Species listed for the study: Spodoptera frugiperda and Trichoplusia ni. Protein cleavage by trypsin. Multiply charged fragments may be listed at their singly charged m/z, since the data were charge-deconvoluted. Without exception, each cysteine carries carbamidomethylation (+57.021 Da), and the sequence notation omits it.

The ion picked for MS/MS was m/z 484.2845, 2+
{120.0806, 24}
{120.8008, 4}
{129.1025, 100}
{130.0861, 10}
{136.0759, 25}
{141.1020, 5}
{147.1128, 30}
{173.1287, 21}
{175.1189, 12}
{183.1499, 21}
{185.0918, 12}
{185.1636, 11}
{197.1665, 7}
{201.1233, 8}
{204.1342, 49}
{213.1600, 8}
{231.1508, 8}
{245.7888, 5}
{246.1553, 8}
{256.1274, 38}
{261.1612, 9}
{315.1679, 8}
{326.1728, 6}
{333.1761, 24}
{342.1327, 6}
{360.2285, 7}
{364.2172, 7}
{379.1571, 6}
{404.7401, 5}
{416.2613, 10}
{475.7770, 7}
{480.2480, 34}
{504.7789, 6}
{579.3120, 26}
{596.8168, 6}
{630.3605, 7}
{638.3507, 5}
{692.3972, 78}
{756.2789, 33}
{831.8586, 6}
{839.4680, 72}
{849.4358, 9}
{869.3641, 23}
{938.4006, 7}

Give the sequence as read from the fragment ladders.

The precursor at m/z 484.2845 with charge 2+ has a neutral mass of 966.554 Da.

With water plus a proton (19.018) as the starting point, the y ladder from the C-terminus reads:
y1 147.1128: +128.0950 = K
y2 204.1342: +57.0214 = G
y3 333.1761: +129.0419 = E
y4 480.2480: +147.0719 = F
y5 579.3120: +99.0640 = V
y6 692.3972: +113.0852 = L/I
y7 839.4680: +147.0708 = F
Spacing between the final y ion and MH+: 128.09 = K

KFIVFEGK is the matched peptide, and its calculated mass is 966.554 Da. The steps do not tell L from I, so the letters chosen there are not shown by the ladders.

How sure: very strong, 99%
What each peak is:
129.1025: y1-18
692.3972: y6
839.4680: y7
204.1342: y2
480.2480: y4
147.1128: y1
579.3120: y5
333.1761: y3
120.0806: F immonium
185.1636: int IV-28
130.0861: y1-17
261.1612: int FI
315.1679: y3-18
213.1600: int IV
475.7770: prec-17(2+)
360.2285: int FIV